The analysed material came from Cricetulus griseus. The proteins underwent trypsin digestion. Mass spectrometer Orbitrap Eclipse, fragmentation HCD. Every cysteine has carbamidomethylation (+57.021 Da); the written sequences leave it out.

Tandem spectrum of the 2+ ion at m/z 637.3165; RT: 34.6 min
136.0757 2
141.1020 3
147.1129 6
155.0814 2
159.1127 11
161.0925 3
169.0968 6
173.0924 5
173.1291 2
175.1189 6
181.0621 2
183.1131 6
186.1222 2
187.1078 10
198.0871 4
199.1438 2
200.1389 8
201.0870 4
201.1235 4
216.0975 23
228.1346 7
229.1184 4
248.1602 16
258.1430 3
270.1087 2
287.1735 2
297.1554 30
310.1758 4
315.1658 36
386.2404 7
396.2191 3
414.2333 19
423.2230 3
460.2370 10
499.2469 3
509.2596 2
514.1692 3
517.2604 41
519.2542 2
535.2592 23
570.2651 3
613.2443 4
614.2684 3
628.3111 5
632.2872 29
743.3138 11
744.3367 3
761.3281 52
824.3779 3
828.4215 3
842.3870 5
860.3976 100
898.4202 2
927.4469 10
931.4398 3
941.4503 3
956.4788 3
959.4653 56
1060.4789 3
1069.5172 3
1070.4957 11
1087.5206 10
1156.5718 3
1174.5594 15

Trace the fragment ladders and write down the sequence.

Neutral precursor mass: 1272.618 Da, from m/z 637.3165 at charge 2+.

y series (read from the C-terminus; start 19.018, water plus a proton):
y1 147.1129: +128.0951 = K
y2 248.1602: +101.0473 = T
y4 460.2370: +212.0768 = a gap consistent with D + P
y5 517.2604: +57.0234 = G
y6 632.2872: +115.0268 = D
y7 761.3281: +129.0409 = E
y8 860.3976: +99.0695 = V
y9 959.4653: +99.0677 = V
y10 1087.5206: +128.0553 = Q
y11 1174.5594: +87.0388 = S
Subtract the last y ion from the whole peptide (MH+): 99.07 = V

Start at 1.007 (a proton) and follow the b series from the N-terminus:
b2 187.1078: +186.1005 = a gap consistent with S + V
b3 315.1658: +128.0580 = Q
b4 414.2333: +99.0675 = V

That gives VSQVVEDG[212.0768 Da]TK; these steps do not settle the rest.

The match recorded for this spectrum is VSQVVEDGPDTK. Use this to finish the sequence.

212.0768 = PD (calculated 212.080)
Whole peptide: calculated 1272.620 Da, measured 1272.618.

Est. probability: 99%
Matched peaks: 147.11 y1, 155.08 int GP, 159.11 a2, 169.10 b2-H2O, 187.11 b2, 198.09 int SQ-H2O, 199.14 int VV, 200.14 int QV-CO, 201.12 int VE-CO, 216.10 int SQ, 228.13 int QV, 229.12 int VE, 248.16 y2, 270.11 int DGP, 287.17 a3, 297.16 b3-H2O, 315.17 b3, 386.24 a4, 396.22 b4-H2O, 414.23 b4, 460.24 y4, 499.25 y5-H2O, 517.26 y5, 535.26 y10-H2O 2+, 628.31 precursor-H2O 2+, 632.29 y6, 743.31 y7-H2O, 761.33 y7, 842.39 y8-H2O, 860.40 y8, 941.45 y9-H2O, 959.47 y9, 1069.52 y10-H2O, 1070.50 y10-NH3, 1087.52 y10, 1174.56 y11